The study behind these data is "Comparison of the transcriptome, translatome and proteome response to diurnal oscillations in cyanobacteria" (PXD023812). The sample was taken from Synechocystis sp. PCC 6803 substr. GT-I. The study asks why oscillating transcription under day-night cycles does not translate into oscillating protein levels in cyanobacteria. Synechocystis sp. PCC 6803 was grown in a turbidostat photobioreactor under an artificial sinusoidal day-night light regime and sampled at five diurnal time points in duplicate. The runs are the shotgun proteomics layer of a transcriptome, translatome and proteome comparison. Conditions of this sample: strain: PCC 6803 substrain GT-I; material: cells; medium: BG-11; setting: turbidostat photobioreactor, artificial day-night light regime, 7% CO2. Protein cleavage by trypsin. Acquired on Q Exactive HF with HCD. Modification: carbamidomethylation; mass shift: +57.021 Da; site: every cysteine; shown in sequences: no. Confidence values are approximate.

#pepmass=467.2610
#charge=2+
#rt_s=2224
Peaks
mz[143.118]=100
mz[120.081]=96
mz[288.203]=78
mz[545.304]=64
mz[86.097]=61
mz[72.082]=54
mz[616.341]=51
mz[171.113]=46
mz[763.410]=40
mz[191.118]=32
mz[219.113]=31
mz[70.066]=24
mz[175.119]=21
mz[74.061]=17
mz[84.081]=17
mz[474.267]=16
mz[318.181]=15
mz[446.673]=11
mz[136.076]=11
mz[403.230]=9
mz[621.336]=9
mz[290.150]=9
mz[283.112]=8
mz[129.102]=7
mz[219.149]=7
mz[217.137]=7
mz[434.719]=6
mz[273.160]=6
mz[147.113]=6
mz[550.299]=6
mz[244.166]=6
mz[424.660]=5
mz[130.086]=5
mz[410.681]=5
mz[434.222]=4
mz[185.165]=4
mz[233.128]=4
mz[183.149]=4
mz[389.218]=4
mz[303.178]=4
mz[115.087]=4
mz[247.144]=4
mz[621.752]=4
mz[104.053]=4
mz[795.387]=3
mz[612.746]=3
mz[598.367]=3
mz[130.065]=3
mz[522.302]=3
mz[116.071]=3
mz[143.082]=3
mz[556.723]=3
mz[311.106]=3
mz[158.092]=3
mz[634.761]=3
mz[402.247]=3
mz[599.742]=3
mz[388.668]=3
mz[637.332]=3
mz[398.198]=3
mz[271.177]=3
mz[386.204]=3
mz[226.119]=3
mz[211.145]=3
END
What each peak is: {"y1": 175.119, "y2": 288.203, "y3": 403.230, "y4": 474.267, "y5": 545.304, "y6": 616.341, "y7": 763.410, "b2": 171.113, "b3": 318.181, "b4": 389.218, "y1-NH3": 158.092, "y2-NH3": 271.177, "y3-NH3": 386.204, "a2": 143.118, "internal AA-CO": 115.087, "internal AA": 143.082, "internal FA-CO": 191.118, "internal FA": 219.113, "internal VF-CO": 219.149, "internal VF": 247.144, "internal FAA": 290.150, "immonium V": 72.082, "immonium L/I": 86.097, "immonium F": 120.081}
Proposed peptides:
  AVFAAADLR (confidence 0.99)
Modifications: none
Elemental formula: C42H68N12O12
Monoisotopic mass: 932.5080 Da
Explained intensity: 77%
Protein's organism: Synechocystis sp.
Measured neutral mass: 932.507 Da